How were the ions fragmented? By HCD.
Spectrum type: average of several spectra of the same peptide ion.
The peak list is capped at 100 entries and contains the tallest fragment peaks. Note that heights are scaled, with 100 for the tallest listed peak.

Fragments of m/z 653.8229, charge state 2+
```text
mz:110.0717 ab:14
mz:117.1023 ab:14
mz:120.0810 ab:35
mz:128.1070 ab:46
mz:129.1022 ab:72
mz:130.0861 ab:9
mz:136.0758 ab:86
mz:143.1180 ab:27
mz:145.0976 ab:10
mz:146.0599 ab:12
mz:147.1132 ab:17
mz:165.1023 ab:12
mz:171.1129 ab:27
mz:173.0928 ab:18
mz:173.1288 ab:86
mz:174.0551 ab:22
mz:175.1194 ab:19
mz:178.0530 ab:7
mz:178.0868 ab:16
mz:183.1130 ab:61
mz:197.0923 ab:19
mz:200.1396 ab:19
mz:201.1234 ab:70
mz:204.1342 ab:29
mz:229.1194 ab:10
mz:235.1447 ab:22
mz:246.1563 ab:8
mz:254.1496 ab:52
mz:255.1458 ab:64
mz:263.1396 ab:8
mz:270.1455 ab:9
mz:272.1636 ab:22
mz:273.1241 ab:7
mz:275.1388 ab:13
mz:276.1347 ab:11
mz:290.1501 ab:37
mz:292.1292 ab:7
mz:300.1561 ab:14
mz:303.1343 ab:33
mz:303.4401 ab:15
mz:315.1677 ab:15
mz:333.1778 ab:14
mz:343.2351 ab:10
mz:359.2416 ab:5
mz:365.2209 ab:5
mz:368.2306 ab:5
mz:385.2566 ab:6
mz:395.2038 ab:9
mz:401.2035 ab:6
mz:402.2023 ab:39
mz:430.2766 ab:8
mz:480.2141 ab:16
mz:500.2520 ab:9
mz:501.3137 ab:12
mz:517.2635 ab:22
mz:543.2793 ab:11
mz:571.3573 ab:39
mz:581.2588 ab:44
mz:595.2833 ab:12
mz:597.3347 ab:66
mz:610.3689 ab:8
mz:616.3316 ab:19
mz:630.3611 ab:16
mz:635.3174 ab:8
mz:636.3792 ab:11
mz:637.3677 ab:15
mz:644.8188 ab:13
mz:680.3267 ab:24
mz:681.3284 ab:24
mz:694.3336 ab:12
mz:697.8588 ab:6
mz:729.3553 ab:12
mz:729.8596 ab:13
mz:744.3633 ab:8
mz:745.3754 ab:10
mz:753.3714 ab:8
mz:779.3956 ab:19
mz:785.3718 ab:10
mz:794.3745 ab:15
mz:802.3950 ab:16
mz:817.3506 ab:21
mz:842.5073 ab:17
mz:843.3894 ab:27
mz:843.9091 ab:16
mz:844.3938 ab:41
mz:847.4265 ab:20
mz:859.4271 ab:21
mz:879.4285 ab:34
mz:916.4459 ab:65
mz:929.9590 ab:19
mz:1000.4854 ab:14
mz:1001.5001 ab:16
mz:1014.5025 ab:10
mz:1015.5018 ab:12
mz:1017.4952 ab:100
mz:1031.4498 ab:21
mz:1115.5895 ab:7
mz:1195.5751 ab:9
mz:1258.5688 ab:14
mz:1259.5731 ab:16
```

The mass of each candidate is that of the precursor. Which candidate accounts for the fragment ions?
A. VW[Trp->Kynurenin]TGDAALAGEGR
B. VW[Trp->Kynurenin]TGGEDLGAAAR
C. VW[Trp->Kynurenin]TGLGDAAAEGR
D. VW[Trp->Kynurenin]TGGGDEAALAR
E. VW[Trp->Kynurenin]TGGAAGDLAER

VW[Trp->Kynurenin]TGGGDEAALAR, option D.

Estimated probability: 0.99
Peak identities:
- 175.1194: y(1)
- 246.1563: y(2)
- 359.2416: y(3)
- 430.2766: y(4)
- 501.3137: y(5)
- 630.3611: y(6)
- 745.3754: y(7)
- 802.3950: y(8)
- 859.4271: y(9)
- 916.4459: y(10)
- 1017.4952: y(11)
- 290.1501: b(2)
- 785.3718: y(8)-NH3
- 500.2520: y(11)-H2O++
- 595.2833: y(12)-H2O++
- 644.8188: prec-H2O++